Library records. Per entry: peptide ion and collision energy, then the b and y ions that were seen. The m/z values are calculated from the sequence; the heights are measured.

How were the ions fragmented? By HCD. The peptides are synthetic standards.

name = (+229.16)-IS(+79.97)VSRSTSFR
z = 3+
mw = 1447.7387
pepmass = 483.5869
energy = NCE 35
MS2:
mz 175.119 intens 1.00 (y1)
mz 470.254 intens 0.66 (y8++)
mz 510.267 intens 0.51 (y4)
mz 409.219 intens 0.41 (y3)
mz 420.720 intens 0.31 (y7++)
mz 343.254 intens 0.25 (b1)
mz 322.187 intens 0.16 (y2)
mz 377.204 intens 0.16 (y6++)
mz 637.821 intens 0.04 (b9++)
mz 426.731 intens 0.03 (b5++)
$$$$

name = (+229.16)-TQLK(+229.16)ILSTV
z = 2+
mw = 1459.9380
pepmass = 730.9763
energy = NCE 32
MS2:
mz 578.397 intens 1.00 (b6++)
mz 621.913 intens 0.63 (b7++)
mz 521.855 intens 0.56 (b5++)
mz 672.437 intens 0.38 (b8++)
mz 465.313 intens 0.30 (b4++)
mz 331.218 intens 0.14 (b1)
mz 459.276 intens 0.10 (b2)
mz 572.361 intens 0.07 (b3)
mz 889.592 intens 0.05 (y6)
mz 219.134 intens 0.04 (y2)
mz 1130.735 intens 0.04 (y8)
mz 1002.676 intens 0.03 (y7)
mz 306.166 intens 0.02 (y3)
mz 929.618 intens 0.02 (b4)
mz 1042.703 intens 0.02 (b5)
mz 1155.786 intens 0.01 (b6)
$$$$

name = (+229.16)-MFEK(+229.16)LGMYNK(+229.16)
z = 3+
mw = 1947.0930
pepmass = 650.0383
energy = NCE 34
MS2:
mz 648.366 intens 1.00 (b7++)
mz 794.452 intens 0.86 (y9++)
mz 376.276 intens 0.82 (y1)
mz 554.335 intens 0.82 (b5++)
mz 582.846 intens 0.82 (b6++)
mz 841.444 intens 0.75 (y5)
mz 653.382 intens 0.74 (y3)
mz 361.211 intens 0.71 (b1)
mz 497.793 intens 0.71 (b4++)
mz 656.397 intens 0.71 (y7++)
mz 490.319 intens 0.52 (y2)
mz 637.322 intens 0.52 (b3)
mz 729.898 intens 0.38 (b8++)
mz 720.918 intens 0.34 (y8++)
mz 954.528 intens 0.28 (y6)
mz 786.920 intens 0.26 (b9++)
mz 508.279 intens 0.20 (b2)
mz 784.422 intens 0.18 (y4)
mz 327.195 intens 0.05 (y3++)
$$$$

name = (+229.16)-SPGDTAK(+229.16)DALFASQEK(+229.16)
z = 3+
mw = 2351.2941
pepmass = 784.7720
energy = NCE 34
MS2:
mz 615.840 intens 1.00 (b8++)
mz 317.202 intens 0.88 (b1)
mz 707.901 intens 0.50 (b10++)
mz 586.303 intens 0.49 (b4)
mz 1018.557 intens 0.46 (y15++)
mz 376.276 intens 0.40 (y1)
mz 884.006 intens 0.39 (y12++)
mz 651.359 intens 0.37 (b9++)
mz 781.435 intens 0.37 (b11++)
mz 720.409 intens 0.34 (y4)
mz 791.446 intens 0.33 (y5)
mz 816.953 intens 0.23 (b12++)
mz 938.514 intens 0.20 (y6)
mz 505.318 intens 0.19 (y2)
mz 1122.636 intens 0.19 (y8)
mz 558.327 intens 0.14 (b7++)
mz 633.377 intens 0.12 (y3)
mz 860.470 intens 0.08 (b13++)
mz 1051.599 intens 0.08 (y7)
mz 797.964 intens 0.07 (y10++)
mz 989.020 intens 0.07 (b15++)
mz 924.499 intens 0.05 (b14++)
mz 758.388 intens 0.04 (b6)
mz 833.482 intens 0.04 (y11++)
mz 941.520 intens 0.04 (y13++)
mz 1237.663 intens 0.04 (y9)
mz 687.351 intens 0.03 (b5)
mz 970.030 intens 0.03 (y14++)
mz 471.276 intens 0.02 (b3)
mz 1230.673 intens 0.02 (b8)
mz 360.708 intens 0.01 (y4++)
$$$$

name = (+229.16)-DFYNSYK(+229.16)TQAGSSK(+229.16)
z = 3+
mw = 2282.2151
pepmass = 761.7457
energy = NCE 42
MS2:
mz 345.197 intens 1.00 (b1)
mz 492.266 intens 0.35 (b2)
mz 607.361 intens 0.29 (y4)
mz 376.276 intens 0.27 (y1)
mz 678.398 intens 0.24 (y5)
mz 769.372 intens 0.23 (b4)
mz 655.329 intens 0.18 (b3)
mz 856.404 intens 0.18 (b5)
mz 463.308 intens 0.17 (y2)
mz 907.505 intens 0.13 (y7)
mz 550.340 intens 0.10 (y3)
mz 806.457 intens 0.09 (y6)
mz 688.866 intens 0.07 (b7++)
mz 1019.467 intens 0.06 (b6)
mz 803.419 intens 0.04 (b9++)
mz 632.885 intens 0.03 (y8++)
mz 714.417 intens 0.03 (y9++)
mz 739.390 intens 0.03 (b8++)
mz 757.933 intens 0.03 (y10++)
mz 814.954 intens 0.02 (y11++)
mz 896.486 intens 0.02 (y12++)
$$$$

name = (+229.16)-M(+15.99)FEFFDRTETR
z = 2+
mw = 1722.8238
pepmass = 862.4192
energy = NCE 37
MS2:
mz 276.167 intens 1.00 (y2)
mz 662.358 intens 0.56 (y5)
mz 175.119 intens 0.34 (y1)
mz 506.257 intens 0.33 (y4)
mz 405.209 intens 0.10 (y3)
mz 1062.480 intens 0.10 (b6)
mz 1347.633 intens 0.10 (y10)
mz 377.206 intens 0.09 (b1)
mz 674.320 intens 0.09 (y10++)
mz 536.265 intens 0.08 (y8++)
mz 331.683 intens 0.06 (y5++)
mz 1071.522 intens 0.06 (y8)
mz 653.317 intens 0.05 (b3)
mz 777.385 intens 0.05 (y6)
mz 1448.672 intens 0.05 (b9)
mz 524.274 intens 0.04 (b2)
mz 724.840 intens 0.03 (b9++)
mz 924.453 intens 0.03 (y7)
mz 947.453 intens 0.03 (b5)
mz 1200.564 intens 0.03 (y9)
mz 600.786 intens 0.01 (y9++)
$$$$

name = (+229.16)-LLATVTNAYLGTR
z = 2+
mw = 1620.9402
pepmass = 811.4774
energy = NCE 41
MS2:
mz 343.254 intens 1.00 (b1)
mz 456.338 intens 0.52 (b2)
mz 628.423 intens 0.46 (b4)
mz 175.119 intens 0.43 (y1)
mz 527.375 intens 0.39 (b3)
mz 1279.700 intens 0.32 (y12)
mz 1166.616 intens 0.31 (y11)
mz 727.492 intens 0.23 (b5)
mz 1013.619 intens 0.19 (b8)
mz 1095.579 intens 0.19 (y10)
mz 942.582 intens 0.17 (b7)
mz 828.539 intens 0.16 (b6)
mz 895.463 intens 0.16 (y8)
mz 994.532 intens 0.13 (y9)
mz 333.188 intens 0.11 (y3)
mz 446.272 intens 0.10 (y4)
mz 609.336 intens 0.10 (y5)
mz 680.373 intens 0.10 (y6)
mz 794.416 intens 0.09 (y7)
mz 276.167 intens 0.05 (y2)
mz 1176.683 intens 0.04 (b9)
mz 1289.767 intens 0.02 (b10)
$$$$